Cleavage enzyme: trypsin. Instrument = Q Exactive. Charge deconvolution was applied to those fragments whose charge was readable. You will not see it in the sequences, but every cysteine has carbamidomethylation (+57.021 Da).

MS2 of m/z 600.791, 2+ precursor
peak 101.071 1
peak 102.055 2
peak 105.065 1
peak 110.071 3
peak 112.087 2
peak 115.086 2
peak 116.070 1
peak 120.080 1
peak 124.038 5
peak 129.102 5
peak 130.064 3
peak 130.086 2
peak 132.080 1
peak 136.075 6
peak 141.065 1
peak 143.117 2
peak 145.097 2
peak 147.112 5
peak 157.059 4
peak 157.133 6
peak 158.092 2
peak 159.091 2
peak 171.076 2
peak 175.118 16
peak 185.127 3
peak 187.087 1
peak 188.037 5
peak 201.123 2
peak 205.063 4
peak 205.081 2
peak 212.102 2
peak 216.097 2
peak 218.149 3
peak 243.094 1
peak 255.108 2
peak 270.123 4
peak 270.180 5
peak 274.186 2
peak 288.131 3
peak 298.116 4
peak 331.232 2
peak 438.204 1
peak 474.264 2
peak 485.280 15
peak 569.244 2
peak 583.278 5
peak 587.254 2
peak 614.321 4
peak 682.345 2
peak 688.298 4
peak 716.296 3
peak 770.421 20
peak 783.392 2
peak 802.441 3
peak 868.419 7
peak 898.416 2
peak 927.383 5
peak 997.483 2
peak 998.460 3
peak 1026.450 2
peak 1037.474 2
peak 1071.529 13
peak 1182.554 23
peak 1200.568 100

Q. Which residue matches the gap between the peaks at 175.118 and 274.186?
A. The separation is 99.068, consistent with valine (V) at residue mass 99.068.

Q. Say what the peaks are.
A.
* 175.118 = y1 +R
* 274.186 = y2 +V
* 485.280 = y4 +PN
* 614.321 = y5 +E
* 770.421 = y6 +R
* 1071.529 = y8 +WD
* 587.254 = b4
* 716.296 = b5 +E
* 927.383 = b7 +PN
* 1026.450 = b8 +V
* 158.092 = y1-NH3
* 868.419 = y7-NH3
* 298.116 = b2-H2O
* 569.244 = b4-H2O
* 102.055 = a1
* 288.131 = a2
* 688.298 = a5
* 998.460 = a8
* 1200.568 = parent
* 112.087 = Imm-R-NH3
* 159.091 = Imm-W

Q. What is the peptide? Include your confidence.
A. EWDREPNVR [confident, 99%]

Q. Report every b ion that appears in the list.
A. b4, b5, b7 and b8.

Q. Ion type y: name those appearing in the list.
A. y1, y2, y4, y5, y6 and y8.

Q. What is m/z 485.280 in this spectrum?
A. m/z 485.280 represents y4, namely the last 4 residues (PNVR), charge 1+.